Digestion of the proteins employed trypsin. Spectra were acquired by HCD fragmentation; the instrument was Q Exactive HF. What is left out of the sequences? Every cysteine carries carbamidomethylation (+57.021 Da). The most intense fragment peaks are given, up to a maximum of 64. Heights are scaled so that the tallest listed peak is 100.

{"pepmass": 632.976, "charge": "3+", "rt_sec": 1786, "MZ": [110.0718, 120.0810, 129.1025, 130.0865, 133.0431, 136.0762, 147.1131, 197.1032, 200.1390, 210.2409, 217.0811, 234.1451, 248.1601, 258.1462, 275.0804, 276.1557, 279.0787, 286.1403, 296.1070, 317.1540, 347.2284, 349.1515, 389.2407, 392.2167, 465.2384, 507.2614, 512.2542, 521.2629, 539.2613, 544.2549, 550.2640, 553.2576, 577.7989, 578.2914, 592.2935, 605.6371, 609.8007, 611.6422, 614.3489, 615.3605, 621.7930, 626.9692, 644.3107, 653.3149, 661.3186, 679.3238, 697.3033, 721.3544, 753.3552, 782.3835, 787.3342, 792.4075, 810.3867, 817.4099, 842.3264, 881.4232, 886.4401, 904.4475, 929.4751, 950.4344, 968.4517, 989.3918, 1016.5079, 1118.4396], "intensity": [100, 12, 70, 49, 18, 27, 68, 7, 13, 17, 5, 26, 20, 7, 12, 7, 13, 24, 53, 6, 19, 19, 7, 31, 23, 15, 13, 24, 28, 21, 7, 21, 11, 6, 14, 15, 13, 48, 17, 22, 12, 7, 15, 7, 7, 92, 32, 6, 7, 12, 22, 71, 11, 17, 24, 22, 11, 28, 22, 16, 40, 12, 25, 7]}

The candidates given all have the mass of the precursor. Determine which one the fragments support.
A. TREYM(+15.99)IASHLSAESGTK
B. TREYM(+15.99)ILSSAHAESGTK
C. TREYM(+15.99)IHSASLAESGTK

Candidate A. The counts of b and y ions that match are 20 for A, 11 for B and 13 for C.

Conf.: high, 99%
Fragment assignments: 110.07 -> Imm-H | 129.10 -> y1-18 | 130.09 -> y1-17 | 136.08 -> Imm-Y | 147.11 -> y1 | 217.08 -> internal-ES | 248.16 -> y2 | 349.15 -> b5^2+ | 392.22 -> y4 | 465.24 -> y9^2+ | 521.26 -> y5 | 544.25 -> b9-18^2+ | 550.26 -> b4 | 553.26 -> b9^2+ | 592.29 -> y6 | 609.80 -> b10^2+ | 611.64 -> precursor-64^3+ | 626.97 -> precursor-18^3+ | 644.31 -> b11-18^2+ | 653.31 -> b11^2+ | 661.32 -> y7-18 | 679.32 -> y7 | 697.30 -> b5 | 753.36 -> b13^2+ | 782.38 -> a6 | 792.41 -> y8 | 810.39 -> b6 | 881.42 -> b7 | 904.45 -> b8-64 | 929.48 -> y9 | 950.43 -> b8-18 | 968.45 -> b8 | 1016.51 -> y10